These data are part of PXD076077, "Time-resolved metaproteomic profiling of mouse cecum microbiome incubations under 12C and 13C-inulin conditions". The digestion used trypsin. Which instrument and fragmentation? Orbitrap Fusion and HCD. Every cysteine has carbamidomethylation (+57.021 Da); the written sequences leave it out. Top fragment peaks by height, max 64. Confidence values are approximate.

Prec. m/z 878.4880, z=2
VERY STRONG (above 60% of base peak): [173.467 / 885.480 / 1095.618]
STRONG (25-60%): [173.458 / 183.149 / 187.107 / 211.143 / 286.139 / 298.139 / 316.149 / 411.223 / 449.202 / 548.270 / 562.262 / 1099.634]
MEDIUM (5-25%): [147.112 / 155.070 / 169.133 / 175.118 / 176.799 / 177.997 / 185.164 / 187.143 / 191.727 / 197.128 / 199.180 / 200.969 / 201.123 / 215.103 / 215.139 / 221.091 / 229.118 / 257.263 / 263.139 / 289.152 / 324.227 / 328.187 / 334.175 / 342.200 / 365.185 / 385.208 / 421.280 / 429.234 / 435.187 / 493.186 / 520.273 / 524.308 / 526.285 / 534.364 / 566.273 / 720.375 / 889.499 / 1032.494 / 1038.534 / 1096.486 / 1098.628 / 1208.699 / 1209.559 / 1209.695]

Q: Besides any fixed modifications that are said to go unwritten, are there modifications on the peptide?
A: None.

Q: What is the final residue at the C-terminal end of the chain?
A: It is lysine (K).

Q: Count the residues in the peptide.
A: Its length is 15 residues.

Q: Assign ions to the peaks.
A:
147.112: y1 +K
562.262: y4 +WDN
885.480: y7 +PII
1095.618: y9 +PI
1208.699: y10 +L
221.091: b2 +YG
334.175: b3 +I
449.202: b4 +D
548.270: b5 +V
520.273: a5
286.139: int GID
324.227: int LPI
328.187: int IDV
385.208: int GIDV
421.280: int LPIP
534.364: int PIPII
1209.695: y10 isotope

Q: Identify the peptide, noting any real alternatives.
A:
* YGIDVLPIPIIWDNK (prob. 99%)

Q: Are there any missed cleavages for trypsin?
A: No missed cleavages.

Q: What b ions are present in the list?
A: b2, b3, b4 and b5.

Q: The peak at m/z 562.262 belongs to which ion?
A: That's y4 at m/z 562.262, in other words the last 4 residues (WDNK), charge 1+.